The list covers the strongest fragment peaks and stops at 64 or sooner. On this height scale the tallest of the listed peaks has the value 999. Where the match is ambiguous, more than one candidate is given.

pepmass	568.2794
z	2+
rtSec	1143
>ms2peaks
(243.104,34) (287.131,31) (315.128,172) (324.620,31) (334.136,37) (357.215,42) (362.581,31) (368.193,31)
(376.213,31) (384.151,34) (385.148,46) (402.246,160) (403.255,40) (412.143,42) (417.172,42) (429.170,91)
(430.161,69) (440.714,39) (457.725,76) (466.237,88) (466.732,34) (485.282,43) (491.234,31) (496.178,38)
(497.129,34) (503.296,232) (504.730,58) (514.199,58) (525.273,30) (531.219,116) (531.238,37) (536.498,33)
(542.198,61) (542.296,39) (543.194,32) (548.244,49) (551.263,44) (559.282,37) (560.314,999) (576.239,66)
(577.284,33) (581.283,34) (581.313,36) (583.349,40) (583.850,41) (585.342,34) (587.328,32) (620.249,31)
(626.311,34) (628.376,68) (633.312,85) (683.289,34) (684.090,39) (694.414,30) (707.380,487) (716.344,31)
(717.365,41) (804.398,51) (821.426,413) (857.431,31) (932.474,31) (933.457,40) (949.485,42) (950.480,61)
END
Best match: GEQNFGTGRLG [99%]
Molecular formula: C47H74N16O17
Explained intensity: 62%
Bond coverage: 6 of 10
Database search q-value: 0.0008
From protein: Seed biotin-containing protein SBP65 (LOC101504303, A0A1S2XET4)
Protein's organism: Cicer arietinum
Precursor neutral mass: 1134.544 Da
Termini: one end was not made by the enzyme
Residues whose order the peaks leave open: G1-E2, G8-G11
Assigned peaks:
  402.25 y4
  503.30 y5
  560.31 y6
  707.38 y7
  821.43 y8
  949.49 y9
  315.13 b3
  429.17 b4
  576.24 b5
  485.28 y5-H2O
  542.30 y6-H2O
  804.40 y8-NH3
  932.47 y9-NH3
  466.24 y9-H2O++
  466.73 y9-NH3++
  412.14 b4-NH3
  287.13 a3
  548.24 a5
  559.28 p-H2O++

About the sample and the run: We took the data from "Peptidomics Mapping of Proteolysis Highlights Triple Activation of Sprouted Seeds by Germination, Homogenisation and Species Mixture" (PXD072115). Acquisition instrument: timsTOF Pro.